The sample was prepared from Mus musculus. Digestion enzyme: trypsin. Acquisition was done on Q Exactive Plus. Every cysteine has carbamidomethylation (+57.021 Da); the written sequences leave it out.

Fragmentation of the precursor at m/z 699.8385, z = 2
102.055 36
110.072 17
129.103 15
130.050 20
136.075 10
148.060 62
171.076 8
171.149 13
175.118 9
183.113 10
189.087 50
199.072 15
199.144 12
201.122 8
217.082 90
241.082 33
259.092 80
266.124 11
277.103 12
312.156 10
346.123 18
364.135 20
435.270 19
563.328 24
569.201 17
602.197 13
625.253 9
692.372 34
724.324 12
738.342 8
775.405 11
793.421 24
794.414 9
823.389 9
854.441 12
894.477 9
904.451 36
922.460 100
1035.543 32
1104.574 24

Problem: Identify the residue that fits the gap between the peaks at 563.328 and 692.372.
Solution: The interval measures 129.044 and matches glutamate (E), residue mass 129.043.

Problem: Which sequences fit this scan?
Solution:
- VVVHQETEISEE | 0.99

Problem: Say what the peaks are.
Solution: 922.46 (b8), 217.08 (int SE), 259.09 (y2-18), 148.06 (y1), 189.09 (int SE-28), 904.45 (b8-18), 102.06 (imm. E), 692.37 (b6), 1035.54 (b9), 1104.57 (b10-18), 563.33 (b5), 793.42 (b7), 364.14 (y3), 130.05 (y1-18), 435.27 (b4), 346.12 (y3-18), 110.07 (imm. H), 199.07 (int SE-18), 171.15 (a2), 277.10 (y2), 199.14 (b2), 266.12 (int HQ), 775.41 (b7-18), 183.11 (int IS-18), 201.12 (int IS)